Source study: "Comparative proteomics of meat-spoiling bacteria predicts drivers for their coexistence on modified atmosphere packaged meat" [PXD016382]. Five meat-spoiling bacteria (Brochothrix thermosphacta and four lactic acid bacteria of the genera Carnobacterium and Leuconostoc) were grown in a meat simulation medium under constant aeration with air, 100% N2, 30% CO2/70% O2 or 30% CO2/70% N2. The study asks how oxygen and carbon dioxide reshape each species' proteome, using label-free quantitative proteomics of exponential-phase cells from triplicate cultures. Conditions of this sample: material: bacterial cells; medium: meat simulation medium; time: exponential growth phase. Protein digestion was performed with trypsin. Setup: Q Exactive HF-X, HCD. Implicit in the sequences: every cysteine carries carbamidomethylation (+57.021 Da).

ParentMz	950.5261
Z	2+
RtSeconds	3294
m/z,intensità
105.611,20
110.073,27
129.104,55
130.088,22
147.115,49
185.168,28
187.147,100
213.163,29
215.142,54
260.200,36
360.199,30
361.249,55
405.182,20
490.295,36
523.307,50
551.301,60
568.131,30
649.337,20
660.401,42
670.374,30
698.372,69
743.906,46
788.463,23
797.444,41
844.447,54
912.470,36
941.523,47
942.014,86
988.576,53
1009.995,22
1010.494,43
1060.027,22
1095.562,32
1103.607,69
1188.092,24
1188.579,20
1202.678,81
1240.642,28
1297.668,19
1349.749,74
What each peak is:
ion	m/z
y1	147.115
y2	260.200
y3	361.249
y4	490.295
y6	660.401
y7	788.463
y9	988.576
y10	1103.607
y11	1202.678
y12	1349.749
y13^2	743.906
y15^2	844.447
b2	213.163
b5	551.301
b6	698.372
b7	797.444
b8	912.470
b11	1240.642
b12	1297.668
b12^2	649.337
y1-H2O	129.104
y1-NH3	130.088
b10-NH3	1095.562
a2	185.168
a5	523.307
a6	670.374
precursor-H2O^2	941.523
precursor-NH3^2	942.014
TL-CO internal	187.147
TL internal	215.142
imm H	110.073
ID: VLSNHFVDSLQGLETLK 0.99
Modified residues: none
Elemental formula: C85H138N22O27
Precursor mass error: +14.4 ppm
Intensity explained: 86%
Bonds covered: 13 of 16
Organism: Carnobacterium maltaromaticum
Order not fixed by the main ion series: V1-L2, S3-N4, S9-L10